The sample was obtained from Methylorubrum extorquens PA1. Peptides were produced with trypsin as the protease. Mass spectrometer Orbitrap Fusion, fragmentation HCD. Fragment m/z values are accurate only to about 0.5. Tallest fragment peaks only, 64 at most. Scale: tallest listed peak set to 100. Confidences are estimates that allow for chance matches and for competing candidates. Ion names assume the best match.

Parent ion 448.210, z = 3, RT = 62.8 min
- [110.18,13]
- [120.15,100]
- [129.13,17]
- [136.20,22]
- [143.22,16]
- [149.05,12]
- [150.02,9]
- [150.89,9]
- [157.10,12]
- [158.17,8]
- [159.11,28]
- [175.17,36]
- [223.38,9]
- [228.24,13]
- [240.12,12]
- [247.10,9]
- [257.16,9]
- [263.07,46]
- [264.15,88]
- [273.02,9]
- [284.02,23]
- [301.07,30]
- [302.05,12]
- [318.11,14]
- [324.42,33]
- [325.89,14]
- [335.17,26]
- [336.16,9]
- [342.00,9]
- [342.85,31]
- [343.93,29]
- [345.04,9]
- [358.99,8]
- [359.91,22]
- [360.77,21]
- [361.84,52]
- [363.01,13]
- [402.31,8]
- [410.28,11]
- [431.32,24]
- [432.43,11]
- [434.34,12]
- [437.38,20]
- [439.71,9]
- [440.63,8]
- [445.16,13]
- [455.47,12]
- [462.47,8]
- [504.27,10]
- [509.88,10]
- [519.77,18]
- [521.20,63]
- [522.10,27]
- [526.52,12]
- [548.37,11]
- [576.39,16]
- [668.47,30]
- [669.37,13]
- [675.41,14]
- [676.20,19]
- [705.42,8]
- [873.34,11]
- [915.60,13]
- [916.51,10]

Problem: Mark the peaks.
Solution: y1 175.17; y2 335.17; y3 521.20; y4 668.47; y7(2+) 526.52; b2 129.13; b5 576.39; b6 675.41; a3 264.15; imm(H) 110.18; imm(F) 120.15; imm(Y) 136.20; imm(W) 159.11; y3 iso1 522.10; y4 iso1 669.37

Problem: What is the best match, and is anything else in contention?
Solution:
#1 GAYHFVFWC(+57.02)R - 0.99

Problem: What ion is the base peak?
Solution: At m/z 120.15: imm(F), corresponding to the immonium ion of phenylalanine.

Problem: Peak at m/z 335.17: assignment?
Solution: The peak at m/z 335.17 comes from y2, that is, the last 2 residues (CR), charge 1+.

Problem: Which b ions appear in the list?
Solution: b2, b5 and b6.

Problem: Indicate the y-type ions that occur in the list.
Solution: y1, y2, y3, y4 and y7.